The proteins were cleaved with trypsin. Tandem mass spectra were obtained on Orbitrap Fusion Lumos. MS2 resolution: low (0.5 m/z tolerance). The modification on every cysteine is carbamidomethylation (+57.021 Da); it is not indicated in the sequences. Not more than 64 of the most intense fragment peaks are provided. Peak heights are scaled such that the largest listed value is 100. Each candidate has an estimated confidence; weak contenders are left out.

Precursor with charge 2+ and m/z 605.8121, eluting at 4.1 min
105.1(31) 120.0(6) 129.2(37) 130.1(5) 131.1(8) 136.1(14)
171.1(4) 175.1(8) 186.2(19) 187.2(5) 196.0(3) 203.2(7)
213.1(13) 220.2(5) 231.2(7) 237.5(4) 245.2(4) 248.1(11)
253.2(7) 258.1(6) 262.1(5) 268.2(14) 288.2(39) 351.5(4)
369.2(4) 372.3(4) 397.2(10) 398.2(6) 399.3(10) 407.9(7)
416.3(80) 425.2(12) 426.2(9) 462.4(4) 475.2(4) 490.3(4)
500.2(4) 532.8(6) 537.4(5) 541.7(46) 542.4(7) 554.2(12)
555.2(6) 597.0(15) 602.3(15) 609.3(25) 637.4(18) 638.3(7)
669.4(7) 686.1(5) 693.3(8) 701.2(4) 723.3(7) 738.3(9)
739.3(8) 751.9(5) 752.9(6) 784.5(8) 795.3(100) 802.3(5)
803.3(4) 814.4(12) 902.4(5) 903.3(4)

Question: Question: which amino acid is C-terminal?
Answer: Lysine, written K.

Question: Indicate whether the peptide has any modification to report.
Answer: Yes; cyclisation to pyroglutamate on the N-terminus.

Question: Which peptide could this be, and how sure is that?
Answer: (pyro)-QREPDADIRK
Chance of being right: 90%

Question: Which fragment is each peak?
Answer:
mz,ion
795.3,b_7
416.3,y_3
129.2,y_1-H2O
609.3,b_5
602.3,y_5
597.0,p-H2O++
268.2,b_2
814.4,y_7
397.2,b_3
399.3,y_3-NH3
369.2,a_3